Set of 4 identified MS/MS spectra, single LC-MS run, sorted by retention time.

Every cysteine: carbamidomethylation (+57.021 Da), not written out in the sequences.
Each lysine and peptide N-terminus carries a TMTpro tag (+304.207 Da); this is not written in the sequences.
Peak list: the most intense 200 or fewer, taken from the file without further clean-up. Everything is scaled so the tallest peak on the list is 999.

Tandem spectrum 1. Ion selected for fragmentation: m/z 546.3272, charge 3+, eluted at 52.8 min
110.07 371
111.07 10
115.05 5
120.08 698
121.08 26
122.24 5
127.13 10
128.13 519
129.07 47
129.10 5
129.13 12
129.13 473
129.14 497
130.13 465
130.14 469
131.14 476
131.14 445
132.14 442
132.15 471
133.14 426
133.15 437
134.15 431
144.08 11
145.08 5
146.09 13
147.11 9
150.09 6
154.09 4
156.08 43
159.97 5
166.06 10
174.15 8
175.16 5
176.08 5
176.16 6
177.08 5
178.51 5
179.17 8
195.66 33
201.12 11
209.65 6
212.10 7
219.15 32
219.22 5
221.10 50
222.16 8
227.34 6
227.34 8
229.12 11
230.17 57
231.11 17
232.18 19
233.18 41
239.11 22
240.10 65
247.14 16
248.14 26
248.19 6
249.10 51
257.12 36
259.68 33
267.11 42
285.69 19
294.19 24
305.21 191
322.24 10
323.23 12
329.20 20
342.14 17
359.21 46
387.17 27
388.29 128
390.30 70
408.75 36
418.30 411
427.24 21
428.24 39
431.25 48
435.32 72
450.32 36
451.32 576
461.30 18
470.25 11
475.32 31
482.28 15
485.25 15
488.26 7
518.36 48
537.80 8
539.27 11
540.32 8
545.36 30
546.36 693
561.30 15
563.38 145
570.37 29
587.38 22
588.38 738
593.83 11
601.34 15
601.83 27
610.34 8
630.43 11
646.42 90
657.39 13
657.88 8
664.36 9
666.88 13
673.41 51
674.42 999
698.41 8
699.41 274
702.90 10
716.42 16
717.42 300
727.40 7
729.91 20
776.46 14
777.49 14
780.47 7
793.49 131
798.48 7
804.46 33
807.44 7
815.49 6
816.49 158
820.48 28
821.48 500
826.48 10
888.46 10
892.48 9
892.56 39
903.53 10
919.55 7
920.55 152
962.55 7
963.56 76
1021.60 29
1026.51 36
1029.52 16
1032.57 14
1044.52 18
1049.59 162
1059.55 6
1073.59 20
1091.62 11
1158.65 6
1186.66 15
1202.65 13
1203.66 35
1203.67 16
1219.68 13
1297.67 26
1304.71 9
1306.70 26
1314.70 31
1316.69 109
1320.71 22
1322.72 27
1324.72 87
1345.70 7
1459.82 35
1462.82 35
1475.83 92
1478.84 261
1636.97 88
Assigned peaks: Imm-H at 110.07, Imm-H 13C at 111.07, Imm-F at 120.08, Imm-F 13C at 121.08, reporter ion at 127.13, reporter ion at 128.13, reporter ion at 129.13, reporter ion at 129.13, reporter ion at 129.14, reporter ion at 130.13, reporter ion at 130.14, reporter ion at 131.14, reporter ion at 131.14, reporter ion at 132.14, reporter ion at 132.15, reporter ion at 133.14, reporter ion at 133.15, reporter ion at 134.15, VE-CO internal at 201.12, FV-CO internal at 219.15, VE internal at 229.12, EH-CO internal at 239.11, FV internal at 247.14, EH-H2O internal at 249.10, QQ internal at 257.12, EH internal at 267.11, tag ion at 305.21, y3^2 at 359.21, a1 at 390.30, y4^2 at 408.75, b1 at 418.30, y1 at 451.32, y5^2 at 482.28, a2 at 518.36, y6-NH3^2 at 537.80, parent-H2O^3 at 540.32, y2-H2O at 570.37, y2 at 588.38, b7^2 at 593.83, y7-H2O^2 at 601.34, y7-NH3^2 at 601.83, y7^2 at 610.34, a3 at 646.42, b3-NH3 at 657.39, b3 at 674.42, y3-H2O at 699.41, y3 at 717.42, a4 at 793.49, y4-H2O at 798.48, b4-NH3 at 804.46, y4 at 816.49, b4 at 821.48, a5 at 892.56, b5-NH3 at 903.53, b5 at 920.55, y5 at 963.56, a6 at 1021.60, b6-NH3 at 1032.57, b6 at 1049.59, y6 at 1091.62, a7 at 1158.65, b7 at 1186.66, y7-NH3 at 1202.65, y7 at 1219.68, parent at 1636.97
Leading candidate: LQQFVEHK 0.99
PTMs: only the fixed ones | Formula: C63[13C]14H123N15[15N]4O19 | Error: +0.2 ppm | Explained intensity: 79% | Backbone bonds with an ion: 7 of 7 | Precursor neutral mass: 1635.960 Da

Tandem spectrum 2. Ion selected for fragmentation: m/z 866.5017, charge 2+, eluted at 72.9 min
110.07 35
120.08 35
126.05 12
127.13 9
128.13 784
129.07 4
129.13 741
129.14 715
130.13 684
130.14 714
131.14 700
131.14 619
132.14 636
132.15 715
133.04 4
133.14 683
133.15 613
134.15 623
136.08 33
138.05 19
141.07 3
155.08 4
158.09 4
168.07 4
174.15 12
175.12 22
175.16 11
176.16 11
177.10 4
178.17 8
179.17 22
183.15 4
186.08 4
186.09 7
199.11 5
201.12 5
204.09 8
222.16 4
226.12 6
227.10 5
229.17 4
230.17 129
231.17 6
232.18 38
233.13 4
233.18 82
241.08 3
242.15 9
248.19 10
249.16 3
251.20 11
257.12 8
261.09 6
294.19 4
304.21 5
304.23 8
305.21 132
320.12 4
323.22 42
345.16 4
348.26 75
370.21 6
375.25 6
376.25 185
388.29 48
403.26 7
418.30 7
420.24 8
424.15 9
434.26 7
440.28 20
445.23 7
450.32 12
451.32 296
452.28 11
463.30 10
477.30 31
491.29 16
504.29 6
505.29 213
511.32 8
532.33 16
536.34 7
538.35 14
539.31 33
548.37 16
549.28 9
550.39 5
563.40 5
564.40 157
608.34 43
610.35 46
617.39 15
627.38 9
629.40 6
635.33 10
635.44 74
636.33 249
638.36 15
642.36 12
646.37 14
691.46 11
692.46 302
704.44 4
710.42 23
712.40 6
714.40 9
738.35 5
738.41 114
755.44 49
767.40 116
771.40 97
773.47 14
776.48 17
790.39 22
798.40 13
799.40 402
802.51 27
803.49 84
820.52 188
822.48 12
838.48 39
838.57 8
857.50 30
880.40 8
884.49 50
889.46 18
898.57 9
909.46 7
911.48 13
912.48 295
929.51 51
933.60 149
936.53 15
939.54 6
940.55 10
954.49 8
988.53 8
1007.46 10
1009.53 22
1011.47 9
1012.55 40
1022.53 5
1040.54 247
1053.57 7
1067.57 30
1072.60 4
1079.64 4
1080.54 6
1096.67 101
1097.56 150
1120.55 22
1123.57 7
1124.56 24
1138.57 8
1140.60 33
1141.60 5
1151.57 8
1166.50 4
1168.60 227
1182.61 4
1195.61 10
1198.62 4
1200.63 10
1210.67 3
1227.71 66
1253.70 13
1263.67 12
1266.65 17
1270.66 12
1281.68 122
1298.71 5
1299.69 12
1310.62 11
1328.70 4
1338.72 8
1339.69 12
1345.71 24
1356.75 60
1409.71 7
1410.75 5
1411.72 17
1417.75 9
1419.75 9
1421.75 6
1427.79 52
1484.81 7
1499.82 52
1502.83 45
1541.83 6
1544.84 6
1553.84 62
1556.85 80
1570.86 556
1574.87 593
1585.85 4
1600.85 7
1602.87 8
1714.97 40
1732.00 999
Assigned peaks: reporter ion at 127.13, reporter ion at 128.13, GA internal at 129.07, reporter ion at 129.13, reporter ion at 129.14, reporter ion at 130.13, reporter ion at 130.14, reporter ion at 131.14, reporter ion at 131.14, reporter ion at 132.14, reporter ion at 132.15, reporter ion at 133.14, reporter ion at 133.15, reporter ion at 134.15, Imm-Y at 136.08, QG-CO internal at 158.09, QG internal at 186.09, LQ internal at 242.15, QGA internal at 257.12, EM internal at 261.09, tag ion at 305.21, a1 at 348.26, LQGA internal at 370.21, b1 at 376.25, EMY internal at 424.15, y1 at 451.32, a2 at 477.30, b2 at 505.29, y2 at 564.40, a3 at 608.34, y3 at 635.44, b3 at 636.33, y4 at 692.46, a4 at 771.40, b4 at 799.40, y5-NH3 at 803.49, y5 at 820.52, parent-H2O^2 at 857.50, a5 at 884.49, b5 at 912.48, y6 at 933.60, a6 at 1012.55, b6-H2O at 1022.53, b6 at 1040.54, y7-NH3 at 1079.64, b7-NH3 at 1080.54, y7 at 1096.67, b7 at 1097.56, a8 at 1140.60, b8-NH3 at 1151.57, b8 at 1168.60, y8 at 1227.71, b9-H2O at 1263.67, b9 at 1281.68, y9 at 1356.75, parent at 1732.00
Leading candidate: AEMYLQGALK 0.99
PTMs: only the fixed ones | Formula: C66[13C]14H132N14[15N]4O21S | Error: +0.1 ppm | Explained intensity: 79% | Backbone bonds with an ion: 9 of 9 | Precursor neutral mass: 1730.989 Da

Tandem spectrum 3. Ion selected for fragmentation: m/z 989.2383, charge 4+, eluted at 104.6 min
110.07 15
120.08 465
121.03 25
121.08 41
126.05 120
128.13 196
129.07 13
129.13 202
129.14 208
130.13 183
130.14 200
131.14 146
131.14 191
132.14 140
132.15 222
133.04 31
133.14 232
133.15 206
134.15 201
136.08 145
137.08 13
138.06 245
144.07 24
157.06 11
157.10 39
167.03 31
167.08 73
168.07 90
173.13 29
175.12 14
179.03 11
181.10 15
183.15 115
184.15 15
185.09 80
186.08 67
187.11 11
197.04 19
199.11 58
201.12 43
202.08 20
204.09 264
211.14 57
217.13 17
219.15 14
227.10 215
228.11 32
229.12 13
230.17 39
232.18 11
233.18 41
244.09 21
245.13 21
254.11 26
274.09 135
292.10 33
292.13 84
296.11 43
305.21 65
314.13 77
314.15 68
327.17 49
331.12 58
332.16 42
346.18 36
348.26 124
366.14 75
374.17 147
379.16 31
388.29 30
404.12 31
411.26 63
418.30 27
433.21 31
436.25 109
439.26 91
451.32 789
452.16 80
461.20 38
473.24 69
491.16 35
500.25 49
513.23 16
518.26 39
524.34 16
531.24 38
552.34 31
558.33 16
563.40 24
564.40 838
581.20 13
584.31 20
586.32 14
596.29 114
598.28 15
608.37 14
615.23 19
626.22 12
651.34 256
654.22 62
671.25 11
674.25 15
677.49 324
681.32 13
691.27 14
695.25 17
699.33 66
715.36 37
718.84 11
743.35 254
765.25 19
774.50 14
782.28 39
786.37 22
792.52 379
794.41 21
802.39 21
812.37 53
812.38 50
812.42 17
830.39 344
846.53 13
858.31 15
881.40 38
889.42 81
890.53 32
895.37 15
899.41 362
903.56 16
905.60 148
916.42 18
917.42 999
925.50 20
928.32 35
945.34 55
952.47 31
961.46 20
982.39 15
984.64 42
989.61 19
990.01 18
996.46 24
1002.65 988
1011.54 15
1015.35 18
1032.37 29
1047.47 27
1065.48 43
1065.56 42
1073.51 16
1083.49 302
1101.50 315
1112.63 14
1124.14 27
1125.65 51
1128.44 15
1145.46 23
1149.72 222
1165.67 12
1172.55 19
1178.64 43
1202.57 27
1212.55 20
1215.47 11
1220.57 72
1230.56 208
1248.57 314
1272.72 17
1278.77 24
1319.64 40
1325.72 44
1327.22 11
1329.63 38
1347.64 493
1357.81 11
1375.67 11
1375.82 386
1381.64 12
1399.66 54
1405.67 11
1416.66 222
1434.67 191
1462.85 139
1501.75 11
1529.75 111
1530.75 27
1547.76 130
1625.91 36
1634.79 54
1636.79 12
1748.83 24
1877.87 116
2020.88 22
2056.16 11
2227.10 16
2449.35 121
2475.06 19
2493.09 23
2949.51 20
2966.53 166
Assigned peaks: Imm-F at 120.08, Imm-F 13C at 121.08, reporter ion at 128.13, reporter ion at 129.13, reporter ion at 129.14, reporter ion at 130.13, reporter ion at 130.14, reporter ion at 131.14, reporter ion at 131.14, reporter ion at 132.14, reporter ion at 132.15, Imm-C(cam) at 133.04, reporter ion at 133.14, reporter ion at 133.15, reporter ion at 134.15, Imm-Y at 136.08, Imm-Y 13C at 137.08, SP-CO internal at 157.10, SP-H2O internal at 167.08, SI-CO internal at 173.13, PL-CO internal at 183.15, PL-CO internal 13C at 184.15, SP internal at 185.09, VS internal at 187.11, PE-CO internal at 199.11, SI internal at 201.12, SN internal at 202.08, PL internal at 211.14, FP-CO internal at 217.13, PE internal at 227.10, PE internal 13C at 228.11, LD internal at 229.12, NE internal at 244.09, FP internal at 245.13, YQ internal at 292.13, tag ion at 305.21, SPE internal at 314.13, PSF-H2O internal at 314.15, SNE internal at 331.12, PSF internal at 332.16, PEF internal at 374.17, QYS internal at 379.16, NEC internal at 404.12, b1 at 436.25, PLDI internal at 439.26, y1 at 451.32, CYQ internal at 452.16, SPEF internal at 461.20, FPLD internal at 473.24, SNEC internal at 491.16, PSFVS internal at 518.26, PLDIL internal at 552.34, y2 at 564.40, ECYQ internal at 581.20, PEFPL internal at 584.31, b2 at 596.29, CYQY internal at 615.23, y3 at 677.49, PEFPLD internal at 699.33, a3 at 715.36, b3 at 743.35, y4-H2O at 774.50, y4 at 792.52, a4 at 802.39, b4-H2O at 812.38, b4 at 830.39, a5 at 889.42, b5-H2O at 899.41, y5 at 905.60, b5 at 917.42, y6-H2O at 984.64, b6-H2O at 996.46, y6 at 1002.65, a7 at 1073.51, b7-H2O at 1083.49, b7 at 1101.50, y7 at 1149.72, a8 at 1220.57, b8-H2O at 1230.56, b8 at 1248.57, y8 at 1278.77, a9 at 1319.64, b9-H2O at 1329.63, b9 at 1347.64, y9-H2O at 1357.81, y9 at 1375.82, b10-H2O at 1416.66, b10 at 1434.67, y10 at 1462.85, b11-H2O at 1529.75, b11-H2O 13C at 1530.75, b11 at 1547.76, y11 at 1625.91, b12 at 1634.79, b13 at 1748.83, b14 at 1877.87, b15-NH3 at 2020.88, b18-NH3 at 2475.06
Leading candidate: MCFSSPSFVSISNECYQYSPEFPLDILK 0.99
PTMs: only the fixed ones | Formula: C167[13C]14H271N35[15N]4O53S3 | Error: +0.5 ppm | Explained intensity: 79% | Backbone bonds with an ion: 24 of 27 | Precursor neutral mass: 3952.924 Da

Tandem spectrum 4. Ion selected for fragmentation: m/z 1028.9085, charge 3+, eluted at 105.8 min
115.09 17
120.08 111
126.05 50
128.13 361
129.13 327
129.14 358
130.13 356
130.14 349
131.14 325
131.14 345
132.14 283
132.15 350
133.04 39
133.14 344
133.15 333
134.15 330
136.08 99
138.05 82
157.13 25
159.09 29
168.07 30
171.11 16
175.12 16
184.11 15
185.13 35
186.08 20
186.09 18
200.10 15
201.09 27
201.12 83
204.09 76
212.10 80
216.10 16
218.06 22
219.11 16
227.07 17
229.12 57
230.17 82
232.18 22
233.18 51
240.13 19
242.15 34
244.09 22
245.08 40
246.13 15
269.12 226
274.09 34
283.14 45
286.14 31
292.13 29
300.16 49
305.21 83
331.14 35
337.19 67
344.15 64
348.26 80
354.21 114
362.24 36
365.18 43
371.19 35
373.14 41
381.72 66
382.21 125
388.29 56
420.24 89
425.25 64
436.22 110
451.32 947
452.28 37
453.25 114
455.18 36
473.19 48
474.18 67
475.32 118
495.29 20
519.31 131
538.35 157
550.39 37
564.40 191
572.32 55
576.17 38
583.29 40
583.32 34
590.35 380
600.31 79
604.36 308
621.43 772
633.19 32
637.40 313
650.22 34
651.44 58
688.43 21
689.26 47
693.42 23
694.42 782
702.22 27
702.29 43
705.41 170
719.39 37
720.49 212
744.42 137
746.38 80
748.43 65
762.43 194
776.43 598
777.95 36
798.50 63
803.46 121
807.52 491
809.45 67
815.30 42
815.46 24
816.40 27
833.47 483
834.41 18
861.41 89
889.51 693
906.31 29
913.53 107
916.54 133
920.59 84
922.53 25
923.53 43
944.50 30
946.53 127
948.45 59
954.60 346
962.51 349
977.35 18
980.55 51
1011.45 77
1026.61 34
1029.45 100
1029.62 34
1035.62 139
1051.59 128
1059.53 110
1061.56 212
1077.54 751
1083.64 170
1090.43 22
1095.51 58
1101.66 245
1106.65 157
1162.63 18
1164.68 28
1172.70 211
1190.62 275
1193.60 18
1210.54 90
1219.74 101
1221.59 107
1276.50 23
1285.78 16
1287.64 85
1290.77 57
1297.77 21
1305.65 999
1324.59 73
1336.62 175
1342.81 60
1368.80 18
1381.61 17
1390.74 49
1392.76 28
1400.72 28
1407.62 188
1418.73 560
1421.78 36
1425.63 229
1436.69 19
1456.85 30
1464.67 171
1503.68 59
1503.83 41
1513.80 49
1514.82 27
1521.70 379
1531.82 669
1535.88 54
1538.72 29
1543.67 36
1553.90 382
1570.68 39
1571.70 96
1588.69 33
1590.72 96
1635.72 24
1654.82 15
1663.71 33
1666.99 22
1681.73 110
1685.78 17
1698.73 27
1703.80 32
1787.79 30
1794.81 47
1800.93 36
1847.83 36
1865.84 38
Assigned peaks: Imm-F at 120.08, reporter ion at 128.13, reporter ion at 129.13, reporter ion at 129.14, reporter ion at 130.13, reporter ion at 130.14, reporter ion at 131.14, reporter ion at 131.14, reporter ion at 132.14, reporter ion at 132.15, reporter ion at 133.14, reporter ion at 133.15, reporter ion at 134.15, LA-CO internal at 157.13, GL internal at 171.11, PN-CO internal at 184.11, LA internal at 185.13, AE internal at 201.09, DI-CO internal at 201.12, PN internal at 212.10, AF internal at 219.11, ED-H2O internal at 227.07, DI internal at 229.12, GLA internal at 242.15, ED internal at 245.08, PNG internal at 269.12, tag ion at 305.21, DID internal at 344.15, b1 at 362.24, GAED internal at 373.14, LPNG internal at 382.21, y1 at 451.32, PNGLA internal at 453.25, EDID internal at 473.19, b2 at 475.32, y2 at 564.40, PNGLAF internal at 600.31, b3 at 604.36, y3 at 621.43, b4 at 705.41, y4 at 720.49, b5-H2O at 744.42, b5 at 762.43, y5 at 807.52, b6-H2O at 815.46, b6 at 833.47, b7-H2O at 944.50, y6 at 954.60, b7 at 962.51, b8-H2O at 1059.53, b8 at 1077.54, y7 at 1101.66, a9 at 1162.63, y8 at 1172.70, b9 at 1190.62, y9 at 1285.78, b10-H2O at 1287.64, b10 at 1305.65, y10 at 1342.81, a11 at 1390.74, b11-H2O at 1400.72, b11 at 1418.73, y11 at 1456.85, a12 at 1503.83, b12-H2O at 1513.80, b12-H2O 13C at 1514.82, b12 at 1531.82, y12-H2O at 1535.88, y12 at 1553.90, y13 at 1666.99
Leading candidate: GIETGAEDIDILPNGLAFFSVGLK 0.99
PTMs: only the fixed ones | Formula: C129[13C]14H228N28[15N]4O42 | Error: -0.1 ppm | Explained intensity: 59% | Backbone bonds with an ion: 23 of 23 | Precursor neutral mass: 3083.704 Da

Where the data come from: The sample was prepared from Rattus norvegicus. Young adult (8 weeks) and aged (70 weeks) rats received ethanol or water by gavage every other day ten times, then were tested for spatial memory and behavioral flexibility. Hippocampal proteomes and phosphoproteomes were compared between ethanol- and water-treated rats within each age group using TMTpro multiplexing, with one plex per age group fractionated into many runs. Experimental condition: material: hippocampus; time: aged (70 weeks old at start); tmt mix: ethanol gavage and water gavage rats; fraction: 10. Cleaved with trypsin. Note that the instrument was Q Exactive HF.